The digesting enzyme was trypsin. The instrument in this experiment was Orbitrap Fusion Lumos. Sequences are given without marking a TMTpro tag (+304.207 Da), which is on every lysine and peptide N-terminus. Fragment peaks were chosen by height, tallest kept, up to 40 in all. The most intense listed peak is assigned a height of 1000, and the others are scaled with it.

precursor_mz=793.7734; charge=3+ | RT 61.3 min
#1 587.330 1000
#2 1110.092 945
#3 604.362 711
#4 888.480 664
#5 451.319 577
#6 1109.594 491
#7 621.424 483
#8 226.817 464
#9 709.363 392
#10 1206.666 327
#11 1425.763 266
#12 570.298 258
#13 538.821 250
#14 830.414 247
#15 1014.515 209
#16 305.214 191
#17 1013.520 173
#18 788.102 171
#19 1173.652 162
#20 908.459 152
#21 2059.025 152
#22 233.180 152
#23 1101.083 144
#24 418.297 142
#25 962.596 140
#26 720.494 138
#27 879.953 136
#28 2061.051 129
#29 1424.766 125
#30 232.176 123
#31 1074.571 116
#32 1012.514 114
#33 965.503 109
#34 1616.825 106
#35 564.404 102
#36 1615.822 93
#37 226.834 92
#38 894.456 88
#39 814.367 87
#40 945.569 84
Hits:
  LADLRGQN[Deamidated]EDQNVGIK | 0.90
  LADLRGQ[Deamidated]NEDQNVGIK | 0.05
These differ only in where the modification sits.
Formula: C89[13C]14H173N25[15N]4O34; Theoretical neutral mass: 2378.3051 Da; Mass error: -2.8 ppm; Share of listed intensity explained: 55%
Explained peaks, taking the likeliest candidate: whole tag 305.21 | b1 418.30 | y1 451.32 | y2 564.40 | b8²⁺ 587.33 | b3 604.36 | y3 621.42 | b10²⁺ 709.36 | y4 720.49 | precursor-NH3³⁺ 788.10 | b12²⁺ 830.41 | b13²⁺ 879.95 | y13²⁺ 888.48 | b14²⁺ 908.46 | y6-NH3 945.57 | y6 962.60 | b8 1173.65 | y8 1206.67